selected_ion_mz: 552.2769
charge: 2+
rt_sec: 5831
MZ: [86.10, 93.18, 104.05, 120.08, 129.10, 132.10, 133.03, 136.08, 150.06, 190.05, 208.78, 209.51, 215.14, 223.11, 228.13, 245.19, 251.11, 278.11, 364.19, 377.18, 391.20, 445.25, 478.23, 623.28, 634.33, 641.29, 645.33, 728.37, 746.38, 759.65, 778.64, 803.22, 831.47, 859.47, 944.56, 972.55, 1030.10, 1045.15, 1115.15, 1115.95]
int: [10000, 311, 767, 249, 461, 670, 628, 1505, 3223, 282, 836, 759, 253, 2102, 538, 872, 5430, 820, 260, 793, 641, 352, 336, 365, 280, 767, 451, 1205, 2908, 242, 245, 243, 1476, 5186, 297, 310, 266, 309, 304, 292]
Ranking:
1) SYINYVITM: confident, 99%
Modified residues: none
Monoisotopic mass: 1102.5369 Da
Mass error: +2.1 ppm
Matched intensity: 60%
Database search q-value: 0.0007
From protein: Neurobeachin-like protein 1 (NBEAL1, Q6ZS30)
Location: 114-122
Protein's organism: Homo sapiens
Neutral mass: 1102.539 Da
Order taken from the database: S1-Y2, V6-T8
Assigned peaks:
imm. L/I	86.10
imm. M	104.05
imm. Y	136.08
y1	150.06
int. IT	215.14
a2	223.11
int. IN	228.13
b2	251.11
int. NY	278.11
b3	364.19
int. NYV	377.18
int. YIN	391.20
y4-H2O	445.25
b4	478.23
b5-H2O	623.28
b5	641.29

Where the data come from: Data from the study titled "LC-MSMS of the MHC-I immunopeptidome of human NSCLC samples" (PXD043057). Species sampled: Homo sapiens. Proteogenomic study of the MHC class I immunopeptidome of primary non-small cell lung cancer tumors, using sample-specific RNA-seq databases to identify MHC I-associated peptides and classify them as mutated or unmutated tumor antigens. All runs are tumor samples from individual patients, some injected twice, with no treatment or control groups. Experimental condition: material: lung tumor tissue; clinical group: non-small cell lung carcinoma; extract: MHC class I immunoprecipitation (W6/32), eluted peptides. The peptides were analyzed without enzymatic digestion. The instrument was orbitrap.